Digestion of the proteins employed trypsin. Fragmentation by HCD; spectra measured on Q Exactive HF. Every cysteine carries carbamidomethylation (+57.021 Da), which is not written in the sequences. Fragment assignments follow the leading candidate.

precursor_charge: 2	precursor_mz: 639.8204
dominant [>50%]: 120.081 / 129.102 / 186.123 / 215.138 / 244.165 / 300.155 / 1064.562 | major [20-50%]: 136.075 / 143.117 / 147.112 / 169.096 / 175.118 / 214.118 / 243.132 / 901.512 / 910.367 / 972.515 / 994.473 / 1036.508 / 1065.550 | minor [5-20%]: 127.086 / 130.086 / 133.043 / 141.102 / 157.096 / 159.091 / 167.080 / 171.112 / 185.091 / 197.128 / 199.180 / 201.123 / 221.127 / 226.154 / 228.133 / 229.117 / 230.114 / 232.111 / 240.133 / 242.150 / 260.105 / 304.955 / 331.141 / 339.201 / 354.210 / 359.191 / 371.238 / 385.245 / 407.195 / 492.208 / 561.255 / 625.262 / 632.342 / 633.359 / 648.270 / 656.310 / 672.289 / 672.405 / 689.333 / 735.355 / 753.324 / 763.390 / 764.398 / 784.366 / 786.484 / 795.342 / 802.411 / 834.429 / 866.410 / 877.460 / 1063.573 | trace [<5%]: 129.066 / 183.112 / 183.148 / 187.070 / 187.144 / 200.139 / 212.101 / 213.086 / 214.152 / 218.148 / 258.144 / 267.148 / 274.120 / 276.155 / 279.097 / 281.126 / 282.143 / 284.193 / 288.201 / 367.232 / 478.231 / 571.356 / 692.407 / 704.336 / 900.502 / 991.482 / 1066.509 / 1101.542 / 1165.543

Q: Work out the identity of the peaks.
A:
ion	m/z
y1 +K	147.112
y2 +E	276.155
y3 +M	407.195
y4 +A	478.231
y5 +M[Oxidation]	625.262
y6 +Q	753.324
y7 +L	866.410
y9 +GL	1036.508
y10 +E	1165.543
b2 +LE	243.132
b3 +G	300.155
y1-H2O	129.102
y1-NH3	130.086
y2-H2O	258.144
y7-CH4SO	802.411
y9-CH4SO	972.515
b3-H2O	282.143
a2	215.138
int GLL	284.193

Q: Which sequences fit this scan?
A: {"LEGLLQM[Oxidation]AMEK": "99%"}
Probably mixed in: NVYDLTSIPVR (2+), giving y1 175.118, b2 214.118, y3 371.238, b4 492.208, y5 571.356, y6 672.405, y9 1063.573